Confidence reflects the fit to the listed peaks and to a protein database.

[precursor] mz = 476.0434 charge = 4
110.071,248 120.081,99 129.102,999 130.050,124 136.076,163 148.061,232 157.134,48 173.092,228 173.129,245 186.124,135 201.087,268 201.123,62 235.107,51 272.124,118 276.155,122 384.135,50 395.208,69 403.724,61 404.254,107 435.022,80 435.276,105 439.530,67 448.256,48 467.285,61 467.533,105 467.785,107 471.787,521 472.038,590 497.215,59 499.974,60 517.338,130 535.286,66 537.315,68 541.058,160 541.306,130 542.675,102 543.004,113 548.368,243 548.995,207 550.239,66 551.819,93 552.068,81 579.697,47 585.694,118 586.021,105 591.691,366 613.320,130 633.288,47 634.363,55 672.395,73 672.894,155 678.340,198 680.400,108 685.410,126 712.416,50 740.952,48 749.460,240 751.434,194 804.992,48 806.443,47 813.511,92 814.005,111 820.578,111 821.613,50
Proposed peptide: KKFMRDPIRILVKKE
Certainty: 90%
Next best: none close
Mods: none
Mass error: +0.0 ppm
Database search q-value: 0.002
Measured neutral mass: 1900.144 Da
Matched peaks:
148.061	y1
276.155	y2
404.254	y3
548.368	y9++
548.995	y13+++
591.691	y14+++
129.102	b2++
806.443	b6
403.724	b6++
749.460	b12++
499.974	b12+++
813.511	b13++
542.675	b13+++
130.050	y1-H2O
395.208	b6-NH3++
740.952	b12-NH3++
804.992	b13-NH3++
471.787	precursor-NH3++++
120.081	imm F
472.038	precursor-NH3++++ iso1

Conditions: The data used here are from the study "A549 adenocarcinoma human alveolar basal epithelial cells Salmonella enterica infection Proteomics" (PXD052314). Organisms in this study: Escherichia coli and Homo sapiens. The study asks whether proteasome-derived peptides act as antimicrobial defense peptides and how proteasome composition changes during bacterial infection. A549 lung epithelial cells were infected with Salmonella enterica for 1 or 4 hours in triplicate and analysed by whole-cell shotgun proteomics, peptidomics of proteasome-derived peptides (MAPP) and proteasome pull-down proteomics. Sample conditions: strain: A549; material: cells. Measurement was carried out with no protease digestion. Spectra from Orbitrap Exploris 480, fragmentation method HCD.